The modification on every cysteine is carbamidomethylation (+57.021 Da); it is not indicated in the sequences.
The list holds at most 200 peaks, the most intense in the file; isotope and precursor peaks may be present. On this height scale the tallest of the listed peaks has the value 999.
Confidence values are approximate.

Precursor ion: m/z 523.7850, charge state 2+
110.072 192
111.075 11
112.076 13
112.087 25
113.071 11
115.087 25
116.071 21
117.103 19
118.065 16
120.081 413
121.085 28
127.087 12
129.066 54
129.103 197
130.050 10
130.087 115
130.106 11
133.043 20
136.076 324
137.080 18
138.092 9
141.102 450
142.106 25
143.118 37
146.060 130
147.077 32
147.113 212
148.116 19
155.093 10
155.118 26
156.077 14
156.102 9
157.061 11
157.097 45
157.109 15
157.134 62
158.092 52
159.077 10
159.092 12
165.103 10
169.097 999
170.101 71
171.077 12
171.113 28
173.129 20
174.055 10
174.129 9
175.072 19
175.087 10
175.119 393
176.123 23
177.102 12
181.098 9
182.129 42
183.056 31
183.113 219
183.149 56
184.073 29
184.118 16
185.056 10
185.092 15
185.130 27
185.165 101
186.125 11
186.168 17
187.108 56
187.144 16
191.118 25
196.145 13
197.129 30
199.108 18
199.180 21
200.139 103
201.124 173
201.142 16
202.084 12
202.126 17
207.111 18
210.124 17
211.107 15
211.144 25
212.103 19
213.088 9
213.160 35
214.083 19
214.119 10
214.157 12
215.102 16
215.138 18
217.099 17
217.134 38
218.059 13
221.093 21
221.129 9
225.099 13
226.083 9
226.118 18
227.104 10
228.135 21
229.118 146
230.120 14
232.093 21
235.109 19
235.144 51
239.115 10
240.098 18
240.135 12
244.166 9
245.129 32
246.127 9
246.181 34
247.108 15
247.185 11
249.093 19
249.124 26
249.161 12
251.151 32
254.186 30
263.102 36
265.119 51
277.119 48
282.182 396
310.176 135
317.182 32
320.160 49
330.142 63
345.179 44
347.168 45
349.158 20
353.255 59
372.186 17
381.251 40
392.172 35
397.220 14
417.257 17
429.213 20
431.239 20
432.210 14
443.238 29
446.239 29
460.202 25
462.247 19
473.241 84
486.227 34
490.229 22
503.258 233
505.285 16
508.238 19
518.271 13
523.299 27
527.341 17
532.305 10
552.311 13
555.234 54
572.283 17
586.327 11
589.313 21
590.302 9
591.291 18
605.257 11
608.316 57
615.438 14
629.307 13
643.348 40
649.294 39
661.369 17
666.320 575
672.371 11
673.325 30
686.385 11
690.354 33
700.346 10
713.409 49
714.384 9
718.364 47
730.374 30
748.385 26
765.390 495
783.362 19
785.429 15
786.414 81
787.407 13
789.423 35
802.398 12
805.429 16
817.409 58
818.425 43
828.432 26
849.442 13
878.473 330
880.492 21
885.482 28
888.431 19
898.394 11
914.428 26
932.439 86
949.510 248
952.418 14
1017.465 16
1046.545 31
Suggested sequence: PAIVYGVGDR
Match confidence: 0.99
Modifications: none | Chemical formula: C47H75N13O14 | Bonds covered: 8 of 9 | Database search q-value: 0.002
Peak annotations:
169.10 → b2
666.32 → y6
765.39 → y7
141.10 → a2
282.18 → b3
175.12 → y1
878.47 → y8
136.08 → Y immonium
949.51 → y9
503.26 → y5
129.10 → GV-CO internal
185.17 → IV-CO internal
170.10 → b2 isotope
330.14 → y3-NH3
157.13 → AI-CO internal
353.26 → a4
158.09 → y1-NH3
320.16 → VYG internal
157.10 → GV internal
347.17 → y3
381.25 → b4
649.29 → y6-NH3
213.16 → IV internal
486.23 → y5-NH3
254.19 → a3
446.24 → y4
185.13 → AI internal
112.09 → R-NH3 immonium
142.11 → a2 isotope
176.12 → y1 isotope
221.09 → YG internal
429.21 → y4-NH3
137.08 → Y immonium isotope
186.17 → IV-CO internal isotope
157.11 → y1-H2O
130.11 → GV-CO internal isotope
214.12 → GVG internal

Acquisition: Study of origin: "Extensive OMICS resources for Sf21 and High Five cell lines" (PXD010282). Species listed for the study: Spodoptera frugiperda and Trichoplusia ni. The peptides come from proteins digested with trypsin. Note that fragments of known charge are reported as if singly charged.